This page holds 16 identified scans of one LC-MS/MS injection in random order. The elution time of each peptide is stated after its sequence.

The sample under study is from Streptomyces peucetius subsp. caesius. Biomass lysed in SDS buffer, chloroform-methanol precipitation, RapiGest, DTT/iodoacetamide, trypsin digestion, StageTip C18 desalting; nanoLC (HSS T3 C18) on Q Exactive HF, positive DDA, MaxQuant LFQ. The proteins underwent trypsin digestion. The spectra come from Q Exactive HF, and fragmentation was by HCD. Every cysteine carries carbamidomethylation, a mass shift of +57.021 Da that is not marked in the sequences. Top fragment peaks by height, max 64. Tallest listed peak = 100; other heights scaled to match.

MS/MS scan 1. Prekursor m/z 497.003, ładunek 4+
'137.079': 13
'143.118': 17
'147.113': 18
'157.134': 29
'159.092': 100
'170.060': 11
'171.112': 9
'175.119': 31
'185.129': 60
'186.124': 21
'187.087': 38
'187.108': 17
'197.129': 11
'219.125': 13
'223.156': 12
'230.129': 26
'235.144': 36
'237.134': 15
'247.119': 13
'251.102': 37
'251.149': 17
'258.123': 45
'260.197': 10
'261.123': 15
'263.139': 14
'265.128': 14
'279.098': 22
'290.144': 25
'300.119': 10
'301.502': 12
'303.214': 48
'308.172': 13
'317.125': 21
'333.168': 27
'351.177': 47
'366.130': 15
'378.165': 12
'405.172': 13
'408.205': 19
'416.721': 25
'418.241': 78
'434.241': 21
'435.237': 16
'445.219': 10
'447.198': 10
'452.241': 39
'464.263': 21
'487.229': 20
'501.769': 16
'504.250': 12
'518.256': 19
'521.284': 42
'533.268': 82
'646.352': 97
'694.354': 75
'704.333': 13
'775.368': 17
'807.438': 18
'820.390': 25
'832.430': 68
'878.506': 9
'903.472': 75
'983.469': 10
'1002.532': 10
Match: NVHIGPSDYVAWLDDRK
Match confidence: 99%
Ion assignments: Imm-W (159.092), y5 (646.352), y4 (533.268), y3 (418.241), y7 (903.472), y6 (832.430), y2 (303.214), b3 (351.177), internal AW (258.123), b5 (521.284), y7(2+) (452.241), internal DY-CO (251.102), internal YV-CO (235.144), b3-H2O (333.168), internal AW-CO (230.129), y6(2+) (416.721), b8 (820.390), internal DY (279.098), b4 (464.263), a2 (186.124), y6-NH3(2+) (408.205), y1 (147.113), internal IG-CO (143.118), b14-H2O(2+) (775.368), internal HI (251.149), y8(2+) (501.769), internal VH (237.134), internal SDY (366.130), internal YV (263.139), internal HIG (308.172), internal HI-CO (223.156), b5-NH3 (504.250), internal DYV (378.165), internal PSD (300.119), b9 (983.469), y8 (1002.532), internal IG (171.112)
RT: 50.5 min

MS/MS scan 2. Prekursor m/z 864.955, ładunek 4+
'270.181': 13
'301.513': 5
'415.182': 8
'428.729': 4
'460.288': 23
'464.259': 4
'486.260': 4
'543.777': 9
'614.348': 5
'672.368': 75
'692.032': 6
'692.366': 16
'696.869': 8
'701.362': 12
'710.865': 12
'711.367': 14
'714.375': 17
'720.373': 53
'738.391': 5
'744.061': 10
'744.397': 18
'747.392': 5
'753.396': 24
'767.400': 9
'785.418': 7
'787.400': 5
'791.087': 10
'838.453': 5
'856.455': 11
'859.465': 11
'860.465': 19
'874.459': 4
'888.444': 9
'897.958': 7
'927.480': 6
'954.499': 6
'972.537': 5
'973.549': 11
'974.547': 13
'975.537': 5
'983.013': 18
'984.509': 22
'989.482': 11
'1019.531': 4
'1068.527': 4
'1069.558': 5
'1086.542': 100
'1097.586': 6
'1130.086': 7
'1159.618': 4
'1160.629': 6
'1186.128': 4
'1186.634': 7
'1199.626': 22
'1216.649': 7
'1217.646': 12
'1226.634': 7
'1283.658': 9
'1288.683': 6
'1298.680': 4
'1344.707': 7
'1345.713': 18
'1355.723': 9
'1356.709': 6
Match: TREVLDAAAGLEGHIFNLGHGVLPTTDPDALTR
Match confidence: 99%
Ion assignments: y10 (1086.542), y6 (672.368), b21(3+) (720.373), b22(3+) (753.396), y4 (460.288), y11 (1199.626), b10 (984.509), parent-H2O(4+) (860.465), b19(2+) (983.013), y21(3+) (744.397), b6 (714.375), b14(2+) 13C (711.367), internal GVL (270.181), b20(3+) (701.362), b14(2+) (710.865), y9 (989.482), b8 (856.455), b23(3+) (791.087), y13 (1355.723), b13 (1283.658), b15(2+) (767.400), y8 (888.444), y10(2+) (543.777), internal PTTD (415.182), b7 (785.418), b23(2+) 13C (1186.634), b12 (1226.634), b17(2+) (897.958), b9 (927.480), b11 (1097.586), b18(2+) (954.499), y7 (787.400), y14-NH3(2+) (738.391), b8-H2O (838.453), y10-H2O (1068.527), b8(2+) (428.729), y12 (1298.680), b23(2+) (1186.128), b4 (486.260)
RT: 63.3 min

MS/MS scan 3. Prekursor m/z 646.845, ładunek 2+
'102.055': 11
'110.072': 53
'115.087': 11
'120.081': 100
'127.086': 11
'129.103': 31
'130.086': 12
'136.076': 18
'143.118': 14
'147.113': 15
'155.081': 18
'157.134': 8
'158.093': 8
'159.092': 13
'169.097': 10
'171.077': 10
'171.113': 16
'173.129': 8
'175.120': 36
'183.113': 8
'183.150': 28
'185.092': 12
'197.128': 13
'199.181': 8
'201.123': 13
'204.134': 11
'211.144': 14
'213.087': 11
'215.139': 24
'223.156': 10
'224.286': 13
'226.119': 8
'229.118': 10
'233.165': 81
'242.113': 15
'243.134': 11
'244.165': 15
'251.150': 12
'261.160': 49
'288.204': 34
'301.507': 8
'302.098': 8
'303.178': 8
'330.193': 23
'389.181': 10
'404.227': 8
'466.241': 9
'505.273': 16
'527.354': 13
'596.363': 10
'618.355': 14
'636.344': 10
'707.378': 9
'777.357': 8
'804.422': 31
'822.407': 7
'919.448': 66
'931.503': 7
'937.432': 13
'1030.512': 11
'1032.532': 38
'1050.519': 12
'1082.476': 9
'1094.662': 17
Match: FLLDGELTTAGR
Match confidence: 99%
Ion assignments: Imm-F (120.081), a2 (233.165), y9 (919.448), b2 (261.160), y10 (1032.532), y1 (175.120), y8 (804.422), y5 (505.273), y6 (618.355), Imm-E (102.055), y4 (404.227), internal DGE (302.098), y1-NH3 (158.093), y3 (303.178)
RT: 49.2 min

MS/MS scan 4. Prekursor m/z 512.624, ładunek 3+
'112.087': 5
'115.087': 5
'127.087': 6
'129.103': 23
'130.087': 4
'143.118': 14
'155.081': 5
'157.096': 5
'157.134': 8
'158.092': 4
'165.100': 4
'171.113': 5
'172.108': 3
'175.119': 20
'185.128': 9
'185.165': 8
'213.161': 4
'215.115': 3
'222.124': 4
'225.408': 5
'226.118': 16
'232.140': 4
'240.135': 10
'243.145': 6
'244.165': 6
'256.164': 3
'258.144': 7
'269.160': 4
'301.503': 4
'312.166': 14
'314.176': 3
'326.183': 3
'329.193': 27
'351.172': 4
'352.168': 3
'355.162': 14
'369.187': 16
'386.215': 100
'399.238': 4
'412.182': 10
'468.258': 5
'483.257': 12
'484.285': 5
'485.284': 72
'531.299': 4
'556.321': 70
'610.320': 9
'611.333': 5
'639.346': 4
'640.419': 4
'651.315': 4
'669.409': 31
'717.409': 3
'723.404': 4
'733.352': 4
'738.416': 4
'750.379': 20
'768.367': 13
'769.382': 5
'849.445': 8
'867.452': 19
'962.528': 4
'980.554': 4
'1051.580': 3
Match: EKPQEGVVLAVGPGR
Match confidence: 99%
Ion assignments: y4 (386.215), y5 (485.284), y6 (556.321), y7 (669.409), y3 (329.193), internal GV-CO (129.103), b7-H2O (750.379), y1 (175.119), b8 (867.452), internal PQ (226.118), y4-NH3 (369.187), internal PQE (355.162), internal AV-CO (143.118), y3-NH3 (312.166), b4 (483.257), b2-H2O (240.135), internal PQEG (412.182), internal LA (185.128), internal PQEGVV (610.320), b8-H2O (849.445), internal LA-CO (157.134), internal VL-CO (185.165), b2 (258.144), y5(2+) (243.145), internal GP-CO (127.087), Imm-R-NH3 (112.087), internal AV (171.113), internal GP (155.081), y5-NH3 (468.258), internal GV (157.096), y2 (232.140), y3(2+) (165.100), internal VL (213.161), b9 (980.554), y1-NH3 (158.092), b9-H2O (962.528), b6-H2O (651.315), internal GVV (256.164), y2-NH3 (215.115), b10 (1051.580)
RT: 34.5 min

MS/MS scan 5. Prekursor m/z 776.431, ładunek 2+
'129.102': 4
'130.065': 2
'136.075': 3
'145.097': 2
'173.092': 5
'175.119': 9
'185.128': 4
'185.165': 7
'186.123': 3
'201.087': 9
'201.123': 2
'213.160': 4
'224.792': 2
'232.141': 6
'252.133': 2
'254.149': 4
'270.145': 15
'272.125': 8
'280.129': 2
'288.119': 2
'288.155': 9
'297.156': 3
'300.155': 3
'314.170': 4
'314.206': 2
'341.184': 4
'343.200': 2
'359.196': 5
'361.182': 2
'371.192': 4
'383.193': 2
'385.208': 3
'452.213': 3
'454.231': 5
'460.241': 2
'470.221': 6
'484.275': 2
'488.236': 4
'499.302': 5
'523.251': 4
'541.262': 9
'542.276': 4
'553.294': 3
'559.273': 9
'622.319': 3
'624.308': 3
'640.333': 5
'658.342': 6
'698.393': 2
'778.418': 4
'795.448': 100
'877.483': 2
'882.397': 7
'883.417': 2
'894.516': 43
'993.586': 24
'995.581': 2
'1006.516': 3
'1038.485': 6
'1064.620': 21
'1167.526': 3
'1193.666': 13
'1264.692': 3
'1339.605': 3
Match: SSLAEAVVPAQGPVAR
Match confidence: 99%
Ion assignments: y8 (795.448), y9 (894.516), y10 (993.586), y11 (1064.620), b3-H2O (270.145), y12 (1193.666), b6 (559.273), b3 (288.155), internal AE (201.087), b6-H2O (541.262), y1 (175.119), internal AEA (272.125), b5-H2O (470.221), b7 (658.342), b4 (359.196), b7-H2O (640.333), internal AE-CO (173.092), y5 (499.302), internal AEAV (371.192), b4-H2O (341.184), internal GPV (254.149), b5 (488.236), internal LA (185.128), y8-NH3 (778.418), internal LAE (314.170), internal EAV (300.155), y13 (1264.692), internal LAEA (385.208), internal PAQ (297.156), y7 (698.393), internal SL (201.123), y9-NH3 (877.483), a5 (460.241)
Likely also present: LVTAEGVSTFEADGR (2+, m/z 776.39): b2 (213.160), y2 (232.141), b3 (314.206), y8 (882.397), y10 (1038.485), y11 (1167.526)
RT: 40.2 min

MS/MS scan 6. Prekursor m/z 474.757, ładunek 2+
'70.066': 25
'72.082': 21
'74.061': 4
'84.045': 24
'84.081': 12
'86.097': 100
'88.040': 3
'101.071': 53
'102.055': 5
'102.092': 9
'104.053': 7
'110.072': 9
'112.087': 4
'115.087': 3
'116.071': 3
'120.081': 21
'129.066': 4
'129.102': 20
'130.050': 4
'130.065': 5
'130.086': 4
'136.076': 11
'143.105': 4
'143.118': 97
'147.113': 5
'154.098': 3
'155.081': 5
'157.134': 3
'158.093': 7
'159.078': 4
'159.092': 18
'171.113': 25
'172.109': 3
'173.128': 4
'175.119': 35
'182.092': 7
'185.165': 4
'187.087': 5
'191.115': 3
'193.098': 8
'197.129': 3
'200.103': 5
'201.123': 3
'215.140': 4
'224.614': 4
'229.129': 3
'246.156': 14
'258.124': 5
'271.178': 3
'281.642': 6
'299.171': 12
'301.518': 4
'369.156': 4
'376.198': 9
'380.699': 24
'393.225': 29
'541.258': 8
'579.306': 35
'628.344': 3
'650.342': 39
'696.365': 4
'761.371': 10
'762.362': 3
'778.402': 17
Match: GLQAWFAR
Match confidence: 99%
Ion assignments: Imm-L/I (86.097), a2 (143.118), Imm-Q (101.071), y5 (650.342), y1 (175.119), y4 (579.306), y3 (393.225), b2 (171.113), Imm-Q-NH3 (84.045), Imm-F (120.081), Imm-W (159.092), y6 (778.402), y2 (246.156), b3 (299.171), y6-NH3 (761.371), y3-NH3 (376.198), y1-NH3 (158.093), y4-NH3(2+) (281.642), internal QA (200.103), internal AW (258.124), Imm-R-NH3 (112.087), a3 (271.178), y2-NH3 (229.129), internal QA-CO (172.109)
RT: 49.7 min

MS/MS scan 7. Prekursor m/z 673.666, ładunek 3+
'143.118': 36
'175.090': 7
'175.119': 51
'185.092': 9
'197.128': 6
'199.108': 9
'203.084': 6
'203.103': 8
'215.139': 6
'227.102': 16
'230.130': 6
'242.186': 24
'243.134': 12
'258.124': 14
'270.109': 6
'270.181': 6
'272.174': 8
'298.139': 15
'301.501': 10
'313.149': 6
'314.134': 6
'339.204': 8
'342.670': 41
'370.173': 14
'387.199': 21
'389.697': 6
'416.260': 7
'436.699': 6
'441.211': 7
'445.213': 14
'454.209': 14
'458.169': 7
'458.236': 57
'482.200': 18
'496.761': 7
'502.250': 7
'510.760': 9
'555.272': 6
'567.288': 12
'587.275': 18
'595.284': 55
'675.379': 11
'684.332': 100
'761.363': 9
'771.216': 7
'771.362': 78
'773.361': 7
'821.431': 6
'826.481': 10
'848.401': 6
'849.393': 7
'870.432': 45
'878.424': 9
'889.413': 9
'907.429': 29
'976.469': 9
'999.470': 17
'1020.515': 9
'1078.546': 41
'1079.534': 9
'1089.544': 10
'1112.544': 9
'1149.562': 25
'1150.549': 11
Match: TENHLPSQLEVSPEAPDR
Match confidence: 99%
Ion assignments: y6 (684.332), y7 (771.362), y4 (458.236), b5 (595.284), y1 (175.119), y8 (870.432), y6(2+) (342.670), b8 (907.429), b10 (1149.562), y3 (387.199), b4 (482.200), y5 (587.275), y9 (999.470), internal PE (227.102), internal PEA (298.139), b8-H2O(2+) (445.213), y3-NH3 (370.173), a5 (567.288), internal LE (243.134), b9 (1020.515), b7-H2O (761.363), b8-H2O (889.413), internal PE-CO (199.108), internal PS (185.092), b9(2+) (510.760), a2 (203.103), y4-NH3 (441.211), b9-NH3(2+) (502.250), internal PSQ (313.149), internal SPE (314.134), internal LE-CO (215.139)
RT: 36.8 min

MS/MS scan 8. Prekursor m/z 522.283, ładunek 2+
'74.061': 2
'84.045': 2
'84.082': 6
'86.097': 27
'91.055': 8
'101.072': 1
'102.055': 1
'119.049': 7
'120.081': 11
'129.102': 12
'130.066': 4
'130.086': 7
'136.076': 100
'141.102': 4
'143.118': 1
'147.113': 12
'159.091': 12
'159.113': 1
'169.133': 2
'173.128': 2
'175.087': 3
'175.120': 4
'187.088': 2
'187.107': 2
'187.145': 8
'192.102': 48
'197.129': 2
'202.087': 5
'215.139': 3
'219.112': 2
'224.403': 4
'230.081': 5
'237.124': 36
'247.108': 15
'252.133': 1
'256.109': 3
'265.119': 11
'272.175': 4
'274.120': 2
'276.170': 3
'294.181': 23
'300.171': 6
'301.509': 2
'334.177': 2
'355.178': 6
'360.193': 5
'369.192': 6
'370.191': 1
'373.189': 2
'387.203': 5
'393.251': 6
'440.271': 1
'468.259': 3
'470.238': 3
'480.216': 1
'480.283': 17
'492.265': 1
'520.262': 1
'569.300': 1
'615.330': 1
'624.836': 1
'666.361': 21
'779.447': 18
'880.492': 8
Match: YTLWSVFK
Match confidence: 99%
Ion assignments: Imm-Y (136.076), a2 (237.124), Imm-L/I (86.097), y2 (294.181), y5 (666.361), y6 (779.447), y4 (480.283), b2-H2O (247.108), y1 (147.113), y1-H2O (129.102), Imm-W (159.091), b2 (265.119), Imm-F (120.081), y7 (880.492), internal TL-CO (187.145), y1-NH3 (130.086), Imm-K-NH3 (84.082), y3 (393.251), internal LW (300.171), internal WSV-H2O (355.178), internal LWS-H2O (369.192), internal LWS (387.203), b3-H2O (360.193), internal LW-CO (272.175), y2-H2O (276.170), internal TL (215.139), internal WS-H2O (256.109), internal TL-H2O (197.129), internal SVF (334.177), internal WSV (373.189), internal WS (274.120), internal SV (187.107), Imm-T (74.061), internal SV-CO (159.113)
RT: 61.1 min

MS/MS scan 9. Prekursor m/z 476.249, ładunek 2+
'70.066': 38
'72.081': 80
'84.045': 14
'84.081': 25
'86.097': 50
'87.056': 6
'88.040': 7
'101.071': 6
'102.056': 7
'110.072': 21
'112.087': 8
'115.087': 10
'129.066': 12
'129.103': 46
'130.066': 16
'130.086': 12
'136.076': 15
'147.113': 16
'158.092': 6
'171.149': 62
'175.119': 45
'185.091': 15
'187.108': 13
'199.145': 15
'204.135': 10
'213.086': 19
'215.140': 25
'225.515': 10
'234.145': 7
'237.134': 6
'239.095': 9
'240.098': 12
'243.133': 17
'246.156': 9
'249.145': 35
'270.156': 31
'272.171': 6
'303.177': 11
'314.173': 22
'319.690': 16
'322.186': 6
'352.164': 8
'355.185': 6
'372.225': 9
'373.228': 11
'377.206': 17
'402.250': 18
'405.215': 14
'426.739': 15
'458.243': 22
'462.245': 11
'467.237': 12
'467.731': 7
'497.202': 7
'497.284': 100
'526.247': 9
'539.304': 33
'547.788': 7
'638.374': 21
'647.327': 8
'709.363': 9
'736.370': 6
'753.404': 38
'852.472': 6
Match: IEPDPGAPR
Match confidence: 95%
Ion assignments: y5 (497.284), Imm-L/I (86.097), y1 (175.119), Imm-P (70.066), y5(2+) (249.145), a2 (215.140), b2 (243.133), Imm-E-H2O (84.045), y7 (709.363), Imm-R-NH3 (112.087), Imm-D (88.040), Imm-E (102.056), parent-NH3(2+) (467.731), y7(2+) (355.185), y1-NH3 (158.092), y2 (272.171)
Likely also present: VVDVHVQR (2+, m/z 476.27): b2 (199.145), y2 (303.177), b3 (314.173), y4 (539.304), y5 (638.374), y6 (753.404), y7 (852.472)
RT: 22.0 min

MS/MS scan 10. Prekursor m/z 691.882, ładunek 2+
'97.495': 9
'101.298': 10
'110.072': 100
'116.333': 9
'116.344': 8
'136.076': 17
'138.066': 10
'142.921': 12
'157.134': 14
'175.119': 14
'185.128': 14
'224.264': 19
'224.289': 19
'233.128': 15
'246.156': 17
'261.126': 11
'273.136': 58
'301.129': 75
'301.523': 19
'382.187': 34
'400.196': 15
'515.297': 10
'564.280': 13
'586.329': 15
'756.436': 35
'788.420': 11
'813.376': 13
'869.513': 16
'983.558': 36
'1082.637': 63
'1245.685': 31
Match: HYVNLGIAAATPR
Match confidence: 99%
Ion assignments: Imm-H (110.072), b2 (301.129), y11 (1082.637), a2 (273.136), y10 (983.558), y8 (756.436), b3-H2O (382.187), y12 (1245.685), Imm-Y (136.076), y9 (869.513), y6 (586.329), b3 (400.196), internal IA-CO (157.134), internal IA (185.128), y1 (175.119), y5 (515.297)
RT: 37.3 min

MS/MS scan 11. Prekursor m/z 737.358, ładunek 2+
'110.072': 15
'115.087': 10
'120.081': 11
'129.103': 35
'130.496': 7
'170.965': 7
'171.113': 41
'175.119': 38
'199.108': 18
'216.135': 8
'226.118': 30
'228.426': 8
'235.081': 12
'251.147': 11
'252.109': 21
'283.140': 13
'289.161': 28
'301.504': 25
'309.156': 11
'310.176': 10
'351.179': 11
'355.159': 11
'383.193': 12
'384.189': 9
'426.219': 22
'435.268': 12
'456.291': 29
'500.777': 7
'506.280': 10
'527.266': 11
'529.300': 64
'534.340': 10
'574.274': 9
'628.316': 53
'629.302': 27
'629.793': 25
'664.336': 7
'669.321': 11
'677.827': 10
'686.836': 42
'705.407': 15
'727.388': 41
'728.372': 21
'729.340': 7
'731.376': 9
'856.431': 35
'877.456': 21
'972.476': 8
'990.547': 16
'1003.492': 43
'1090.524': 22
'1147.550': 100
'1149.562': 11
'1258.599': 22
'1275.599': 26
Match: TPQGSFEVTTHGGR
Match confidence: 99%
Ion assignments: y11 (1147.550), y6 (628.316), y9 (1003.492), y13(2+) (686.836), a2 (171.113), y7 (727.388), y1 (175.119), y8 (856.431), internal PQ (226.118), y3 (289.161), y12-H2O(2+) (629.302), y12 (1275.599), y12-NH3(2+) (629.793), y12-NH3 (1258.599), y4 (426.219), y10 (1090.524), internal HGG (252.109), b2 (199.108), Imm-H (110.072), internal PQG (283.140), b3-H2O (309.156), Imm-F (120.081), y5 (527.266), y13-H2O(2+) (677.827), y11(2+) (574.274), b4 (384.189)
RT: 25.6 min

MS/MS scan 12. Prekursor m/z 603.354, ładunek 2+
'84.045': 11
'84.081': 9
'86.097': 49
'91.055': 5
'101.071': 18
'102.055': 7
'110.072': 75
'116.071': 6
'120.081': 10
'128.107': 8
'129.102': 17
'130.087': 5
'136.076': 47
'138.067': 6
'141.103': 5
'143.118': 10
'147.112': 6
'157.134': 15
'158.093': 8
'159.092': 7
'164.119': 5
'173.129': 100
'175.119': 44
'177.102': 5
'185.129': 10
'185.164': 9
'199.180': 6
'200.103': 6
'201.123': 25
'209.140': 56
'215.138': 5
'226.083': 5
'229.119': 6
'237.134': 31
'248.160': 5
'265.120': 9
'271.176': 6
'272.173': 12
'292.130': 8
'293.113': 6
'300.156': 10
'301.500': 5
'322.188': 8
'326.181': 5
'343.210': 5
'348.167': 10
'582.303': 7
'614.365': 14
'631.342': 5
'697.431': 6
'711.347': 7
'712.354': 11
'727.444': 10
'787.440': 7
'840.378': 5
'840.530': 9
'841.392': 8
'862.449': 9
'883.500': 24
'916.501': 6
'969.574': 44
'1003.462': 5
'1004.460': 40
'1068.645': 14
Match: HVELLSLAPAR
Match confidence: 99%
Ion assignments: Imm-H (110.072), a2 (209.140), Imm-L/I (86.097), y9 (969.574), y1 (175.119), b2 (237.134), y10 (1068.645), y6 (614.365), Imm-E-H2O (84.045), y7 (727.444), b3-H2O (348.167), y8 (840.530), y1-NH3 (158.093), Imm-E (102.055), y3-NH3 (326.181), y3 (343.210)
RT: 43.2 min

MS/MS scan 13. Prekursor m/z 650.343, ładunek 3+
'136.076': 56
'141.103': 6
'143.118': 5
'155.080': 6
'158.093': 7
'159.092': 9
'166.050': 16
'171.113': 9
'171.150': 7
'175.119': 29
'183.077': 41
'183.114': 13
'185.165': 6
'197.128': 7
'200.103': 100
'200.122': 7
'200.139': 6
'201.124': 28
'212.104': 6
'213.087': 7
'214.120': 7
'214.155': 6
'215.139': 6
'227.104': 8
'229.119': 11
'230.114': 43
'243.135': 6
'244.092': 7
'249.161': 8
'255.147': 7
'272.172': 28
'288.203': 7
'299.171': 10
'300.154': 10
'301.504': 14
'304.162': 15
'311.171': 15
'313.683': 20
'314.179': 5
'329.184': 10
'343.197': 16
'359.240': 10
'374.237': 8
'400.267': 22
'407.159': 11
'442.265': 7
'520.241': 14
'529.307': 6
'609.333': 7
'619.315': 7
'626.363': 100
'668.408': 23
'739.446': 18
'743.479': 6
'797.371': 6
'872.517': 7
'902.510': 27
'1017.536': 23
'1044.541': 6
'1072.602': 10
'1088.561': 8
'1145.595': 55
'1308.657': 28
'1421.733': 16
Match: AQVTQLYGADYLPEKPR
Match confidence: 99%
Ion assignments: y5 (626.363), b2 (200.103), Imm-Y (136.076), y10 (1145.595), internal TQ (230.114), b2-NH3 (183.077), y1 (175.119), internal VT (201.124), y2 (272.172), y11 (1308.657), y7 (902.510), y8 (1017.536), y3 (400.267), y5(2+) (313.683), y6 (739.446), y12 (1421.733), internal TQL (343.197), internal QVT-H2O (311.171), internal VT-H2O (183.114), internal YGAD (407.159), internal QVT (329.184), b3 (299.171), internal PE (227.104), y5-NH3 (609.333), internal GAD (244.092), internal VTQL (442.265), y2-NH3 (255.147), y1-NH3 (158.093), y4 (529.307), internal TQ-H2O (212.104)
RT: 42.5 min

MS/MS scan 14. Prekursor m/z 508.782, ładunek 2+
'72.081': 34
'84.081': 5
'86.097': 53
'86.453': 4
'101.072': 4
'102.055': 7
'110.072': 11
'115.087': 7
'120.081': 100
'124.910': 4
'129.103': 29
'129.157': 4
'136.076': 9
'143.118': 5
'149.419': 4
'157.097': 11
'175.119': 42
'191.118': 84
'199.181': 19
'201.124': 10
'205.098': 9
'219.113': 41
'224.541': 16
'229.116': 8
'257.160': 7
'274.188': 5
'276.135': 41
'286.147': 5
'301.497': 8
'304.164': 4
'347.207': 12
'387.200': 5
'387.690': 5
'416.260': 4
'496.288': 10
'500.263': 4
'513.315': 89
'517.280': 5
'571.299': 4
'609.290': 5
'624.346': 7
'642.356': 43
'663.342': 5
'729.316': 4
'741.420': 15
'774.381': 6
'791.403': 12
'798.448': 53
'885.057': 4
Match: AFGVEPAAVR
Match confidence: 99%
Ion assignments: Imm-F (120.081), y5 (513.315), a2 (191.118), y8 (798.448), y6 (642.356), y1 (175.119), b2 (219.113), b3 (276.135), Imm-V (72.081), internal GV-CO (129.103), y7 (741.420), internal GV (157.097), y5-NH3 (496.288), internal FG (205.098), Imm-E (102.055), y6-H2O (624.346), y5(2+) (257.160), y2 (274.188), y4 (416.260), internal FGV (304.164), parent-NH3(2+) (500.263)
RT: 35.4 min

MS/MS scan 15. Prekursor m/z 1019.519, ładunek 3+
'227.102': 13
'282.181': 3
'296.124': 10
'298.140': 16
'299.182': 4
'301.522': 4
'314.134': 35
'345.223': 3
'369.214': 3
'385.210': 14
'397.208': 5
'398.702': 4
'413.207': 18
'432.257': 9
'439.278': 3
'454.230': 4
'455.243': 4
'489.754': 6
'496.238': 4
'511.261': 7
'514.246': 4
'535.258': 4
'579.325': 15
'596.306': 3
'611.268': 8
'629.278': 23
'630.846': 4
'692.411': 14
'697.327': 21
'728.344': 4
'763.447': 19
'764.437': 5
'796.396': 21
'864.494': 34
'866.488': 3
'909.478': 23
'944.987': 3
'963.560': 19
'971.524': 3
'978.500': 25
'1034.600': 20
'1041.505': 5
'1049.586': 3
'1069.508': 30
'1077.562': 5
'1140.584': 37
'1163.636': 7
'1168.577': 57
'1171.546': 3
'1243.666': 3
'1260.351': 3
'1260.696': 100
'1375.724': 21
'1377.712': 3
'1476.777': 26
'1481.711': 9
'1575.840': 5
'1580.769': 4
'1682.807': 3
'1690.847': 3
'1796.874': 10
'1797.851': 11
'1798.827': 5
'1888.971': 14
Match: AARPDADVLCVPTDVTDPEAVTALFSAVR
Match confidence: 99%
Ion assignments: y12 (1260.696), b11 (1168.577), a11 (1140.584), internal PTD (314.134), y8 (864.494), b10 (1069.508), y14 (1476.777), internal PTDVTD (629.278), b9 (909.478), b7 (697.327), b8 (796.396), y13 (1375.724), y10 (1034.600), y9 (963.560), y7 (763.447), internal PEA (298.140), y5 (579.325), y6 (692.411), y18 (1888.971), internal PE (227.102), internal PTD-H2O (296.124), y4 (432.257), b14 (1481.711), y11 (1163.636), b5 (511.261), internal PEAV (397.208), y15 (1575.840), b9(2+) (455.243), b3 (299.182), y12(2+) (630.846), b8(2+) (398.702), b10(2+) (535.258), b15 (1580.769), y3 (345.223), y12-NH3 (1243.666), y18(2+) (944.987)
RT: 65.8 min

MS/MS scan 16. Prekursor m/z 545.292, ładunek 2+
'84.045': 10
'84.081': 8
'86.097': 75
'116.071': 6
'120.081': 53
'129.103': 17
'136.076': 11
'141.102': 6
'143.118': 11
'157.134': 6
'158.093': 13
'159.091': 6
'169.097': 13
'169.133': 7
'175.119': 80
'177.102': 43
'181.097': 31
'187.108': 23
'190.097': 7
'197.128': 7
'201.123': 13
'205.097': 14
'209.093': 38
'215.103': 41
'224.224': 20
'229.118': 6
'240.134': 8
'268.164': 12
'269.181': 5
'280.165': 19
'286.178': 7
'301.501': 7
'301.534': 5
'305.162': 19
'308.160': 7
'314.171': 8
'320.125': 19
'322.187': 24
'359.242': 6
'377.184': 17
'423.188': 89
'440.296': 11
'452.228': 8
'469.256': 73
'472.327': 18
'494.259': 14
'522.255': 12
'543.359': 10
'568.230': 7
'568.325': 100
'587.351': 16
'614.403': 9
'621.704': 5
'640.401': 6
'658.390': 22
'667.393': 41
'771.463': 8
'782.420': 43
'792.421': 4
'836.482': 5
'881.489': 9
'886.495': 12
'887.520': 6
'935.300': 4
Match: (pyro)-QPVDVVFFR
Match confidence: 99%
Ion assignments: y4 (568.325), b4 (423.188), y1 (175.119), y3 (469.256), Imm-F (120.081), y6 (782.420), y5 (667.393), internal VD (215.103), b2 (209.093), a2 (181.097), y2 (322.187), internal VD-CO (187.108), y2-NH3 (305.162), a3 (280.165), a5 (494.259), y1-NH3 (158.093), b5 (522.255), a1 (84.045), y7 (881.489), y3-NH3 (452.228), internal VDV (314.171), internal PV-CO (169.133), internal PV (197.128), b3 (308.160)
RT: 65.1 min